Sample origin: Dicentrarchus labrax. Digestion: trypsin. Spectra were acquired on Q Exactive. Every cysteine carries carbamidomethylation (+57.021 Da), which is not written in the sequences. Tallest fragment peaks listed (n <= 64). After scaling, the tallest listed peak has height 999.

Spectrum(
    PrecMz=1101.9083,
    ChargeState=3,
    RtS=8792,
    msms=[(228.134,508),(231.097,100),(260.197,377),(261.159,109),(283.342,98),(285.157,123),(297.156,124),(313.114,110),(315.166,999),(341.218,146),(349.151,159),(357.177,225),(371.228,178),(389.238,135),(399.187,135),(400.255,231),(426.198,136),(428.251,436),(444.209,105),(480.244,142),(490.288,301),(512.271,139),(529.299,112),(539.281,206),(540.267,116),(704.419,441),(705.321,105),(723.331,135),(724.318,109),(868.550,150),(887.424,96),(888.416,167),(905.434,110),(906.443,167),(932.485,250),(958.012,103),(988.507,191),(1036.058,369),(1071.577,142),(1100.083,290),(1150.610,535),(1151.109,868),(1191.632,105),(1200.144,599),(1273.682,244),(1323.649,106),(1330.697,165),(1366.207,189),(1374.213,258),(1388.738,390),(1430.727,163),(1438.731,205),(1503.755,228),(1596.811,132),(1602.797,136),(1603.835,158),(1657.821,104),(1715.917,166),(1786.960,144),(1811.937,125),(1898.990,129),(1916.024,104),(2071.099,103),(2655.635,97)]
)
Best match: SLNLESNFVTGAGVQALVDALRDNDTLTEIK
Posterior probability: 99%
Monoisotopic mass: 3302.6994 Da
Precursor error: +1.1 ppm
Intensity explained: 74%
Annotated peaks:
int LN	228.13
int TE	231.10
y2	260.20
int GVQ	285.16
b3-H2O	297.16
b3	315.17
int LNL	341.22
int SNF	349.15
int NLE	357.18
y3-H2O	371.23
y3	389.24
a4	400.26
b4	428.25
int NLES	444.21
y4	490.29
b5-H2O	539.28
b5-NH3	540.27
y6	704.42
b8-H2O	887.42
b8-NH3	888.42
b8	905.43
y17^2	958.01
y19^2	1036.06
y20^2	1071.58
y21^2	1100.08
y22^2	1150.61
y22^2 isotope	1151.11
y23-NH3^2	1191.63
y23^2	1200.14
y24^2	1273.68
y25^2	1330.70
y26^2	1374.21
y12	1388.74
y27^2	1438.73
y13	1503.76
y15	1715.92
y16	1786.96
y19	2071.10